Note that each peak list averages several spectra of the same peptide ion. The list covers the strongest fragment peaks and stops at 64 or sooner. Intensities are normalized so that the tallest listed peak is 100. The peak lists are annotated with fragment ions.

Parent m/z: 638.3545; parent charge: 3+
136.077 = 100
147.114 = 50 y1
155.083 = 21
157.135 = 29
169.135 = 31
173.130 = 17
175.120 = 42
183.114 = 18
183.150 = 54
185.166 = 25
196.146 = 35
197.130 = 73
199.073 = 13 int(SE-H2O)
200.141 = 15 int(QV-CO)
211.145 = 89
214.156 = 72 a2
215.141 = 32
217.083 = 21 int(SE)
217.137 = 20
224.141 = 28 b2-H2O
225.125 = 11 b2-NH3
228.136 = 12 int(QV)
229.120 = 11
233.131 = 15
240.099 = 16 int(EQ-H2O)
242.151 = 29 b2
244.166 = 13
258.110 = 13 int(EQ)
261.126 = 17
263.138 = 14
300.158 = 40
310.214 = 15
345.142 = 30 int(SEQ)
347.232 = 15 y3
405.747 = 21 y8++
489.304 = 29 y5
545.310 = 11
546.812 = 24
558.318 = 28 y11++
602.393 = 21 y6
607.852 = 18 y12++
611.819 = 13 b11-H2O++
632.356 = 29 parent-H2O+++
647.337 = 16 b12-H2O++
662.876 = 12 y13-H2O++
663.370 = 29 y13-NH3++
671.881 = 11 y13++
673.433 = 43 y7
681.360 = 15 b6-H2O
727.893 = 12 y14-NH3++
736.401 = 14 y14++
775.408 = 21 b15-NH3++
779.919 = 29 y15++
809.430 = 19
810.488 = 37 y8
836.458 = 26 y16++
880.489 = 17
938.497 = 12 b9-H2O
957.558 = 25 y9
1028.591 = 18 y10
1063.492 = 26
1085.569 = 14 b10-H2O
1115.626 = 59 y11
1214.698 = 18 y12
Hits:
1. QLLSEQVSAFHALAASLK: near certain, 99%
PTMs: none; Theoretical neutral mass: 1912.0418 Da; Matched intensity: 53%

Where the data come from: The sample was sourced from Escherichia coli. The experiment used HCD for fragmentation.